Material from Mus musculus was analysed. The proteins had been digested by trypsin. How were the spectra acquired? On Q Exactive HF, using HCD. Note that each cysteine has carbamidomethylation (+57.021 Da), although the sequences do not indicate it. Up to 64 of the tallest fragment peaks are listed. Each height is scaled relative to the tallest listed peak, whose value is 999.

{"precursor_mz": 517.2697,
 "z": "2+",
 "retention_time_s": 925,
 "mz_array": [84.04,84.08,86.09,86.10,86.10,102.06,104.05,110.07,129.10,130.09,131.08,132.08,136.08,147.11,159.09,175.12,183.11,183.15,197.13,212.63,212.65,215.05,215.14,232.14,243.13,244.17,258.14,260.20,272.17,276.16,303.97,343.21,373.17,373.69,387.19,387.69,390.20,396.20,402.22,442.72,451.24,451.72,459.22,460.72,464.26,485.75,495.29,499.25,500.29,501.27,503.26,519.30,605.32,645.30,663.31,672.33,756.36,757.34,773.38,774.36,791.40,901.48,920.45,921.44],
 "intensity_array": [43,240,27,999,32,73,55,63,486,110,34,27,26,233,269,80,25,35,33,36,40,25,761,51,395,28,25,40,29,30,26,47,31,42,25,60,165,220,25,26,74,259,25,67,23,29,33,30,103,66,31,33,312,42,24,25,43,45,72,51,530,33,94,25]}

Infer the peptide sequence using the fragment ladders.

The precursor at m/z 517.2697, charge 2+, has a neutral mass of 1032.525 Da.

Starting from water plus a proton (19.018), the y series reads from the C-terminus:
y1 147.11: +128.09 = K
y2 276.16: +129.05 = E
y3 390.20: +114.04 = N
y5 605.32: +215.12 = a mass that would fit K + S
y6 791.40: +186.08 = W
y7 920.45: +129.05 = E
Last y ion to MH+: 113.08 = L/I

From these steps alone: LEW<gap 215.12>NEK. I and L are not distinguished.

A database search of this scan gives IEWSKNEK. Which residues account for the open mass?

215.12 Da is SK, whose residues add up to 215.127.
Total: 1032.524 Da calculated, 1032.525 Da from the precursor.

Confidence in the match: near certain, 99%
Ion assignments: imm. E-H2O = 84.04 | imm. K-NH3 = 84.08 | imm. L/I = 86.10 | imm. E = 102.06 | y1-H2O+ = 129.10 | y1-NH3+ = 130.09 | y1+ = 147.11 | imm. W = 159.09 | a2+ = 215.14 | b2+ = 243.13 | y2-H2O+ = 258.14 | y2+ = 276.16 | y3-NH3+ = 373.17 | y6-H2O++ = 387.19 | y6-NH3++ = 387.69 | y3+ = 390.20 | y6++ = 396.20 | y7-H2O++ = 451.72 | y7++ = 460.72 | y4-NH3+ = 501.27 | y5+ = 605.32 | y6+ = 791.40 | y7+ = 920.45